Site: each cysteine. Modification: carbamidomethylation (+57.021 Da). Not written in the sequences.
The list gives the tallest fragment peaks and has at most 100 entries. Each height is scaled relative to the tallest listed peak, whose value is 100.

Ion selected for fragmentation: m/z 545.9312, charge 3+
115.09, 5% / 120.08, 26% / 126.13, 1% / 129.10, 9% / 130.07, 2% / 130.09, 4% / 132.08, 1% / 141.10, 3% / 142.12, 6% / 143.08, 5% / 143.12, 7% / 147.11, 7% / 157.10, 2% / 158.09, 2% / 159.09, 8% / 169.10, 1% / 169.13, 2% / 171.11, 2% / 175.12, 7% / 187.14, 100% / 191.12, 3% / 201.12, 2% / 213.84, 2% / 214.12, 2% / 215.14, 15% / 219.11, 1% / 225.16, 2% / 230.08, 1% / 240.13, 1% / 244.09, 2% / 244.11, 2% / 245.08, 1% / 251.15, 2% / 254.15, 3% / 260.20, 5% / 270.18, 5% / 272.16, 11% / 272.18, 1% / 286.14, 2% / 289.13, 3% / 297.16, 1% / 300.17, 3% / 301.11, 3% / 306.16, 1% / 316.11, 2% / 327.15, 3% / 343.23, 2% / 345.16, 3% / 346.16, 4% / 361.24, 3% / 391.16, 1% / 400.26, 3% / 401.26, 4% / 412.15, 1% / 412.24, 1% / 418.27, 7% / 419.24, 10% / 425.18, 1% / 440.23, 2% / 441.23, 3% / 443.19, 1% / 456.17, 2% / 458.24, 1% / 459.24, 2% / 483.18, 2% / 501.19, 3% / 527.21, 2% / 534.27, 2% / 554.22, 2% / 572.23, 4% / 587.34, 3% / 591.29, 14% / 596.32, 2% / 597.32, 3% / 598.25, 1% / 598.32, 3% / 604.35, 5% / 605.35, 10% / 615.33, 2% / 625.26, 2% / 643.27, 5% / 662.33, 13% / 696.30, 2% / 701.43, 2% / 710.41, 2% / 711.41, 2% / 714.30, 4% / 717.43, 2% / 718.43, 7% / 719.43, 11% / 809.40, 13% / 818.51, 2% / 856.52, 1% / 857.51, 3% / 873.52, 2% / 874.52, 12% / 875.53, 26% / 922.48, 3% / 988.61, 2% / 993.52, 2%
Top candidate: AAAGGDEAAIFAGDLMR
P(correct): 99%
Could also be: none
Calculated mass: 1634.7723 Da; Matched intensity: 28%; Cleavages seen: 13 of 16; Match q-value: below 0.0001; Protein: Peptide chain release factor 1 (prfA, P66018); Taxon: Staphylococcus aureus
Fragment matches:
* 175.12 = y1
* 306.16 = y2
* 419.24 = y3
* 534.27 = y4
* 591.29 = y5
* 662.33 = y6
* 809.40 = y7
* 922.48 = y8
* 993.52 = y9
* 143.08 = b2
* 214.12 = b3
* 443.19 = b6
* 572.23 = b7
* 643.27 = b8
* 714.30 = b9
* 158.09 = y1-NH3
* 289.13 = y2-NH3
* 425.18 = b6-H2O
* 554.22 = b7-H2O
* 625.26 = b8-H2O
* 696.30 = b9-H2O
* 115.09 = a2
* 230.08 = internal GGD
* 244.09 = internal AGD
* 286.14 = internal GDL
* 301.11 = internal AGGD
* 316.11 = internal DEA
* 391.16 = internal FAGD
* 120.08 = imm. F

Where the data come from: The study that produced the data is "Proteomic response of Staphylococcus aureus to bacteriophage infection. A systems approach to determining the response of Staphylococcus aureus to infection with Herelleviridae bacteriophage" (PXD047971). The sample is from Staphylococcus aureus. Sample details: strain: SA191REV (sequence type 239); material: cells; medium: LB. Proteins were digested with trypsin. Note that the instrument was Q Exactive HF.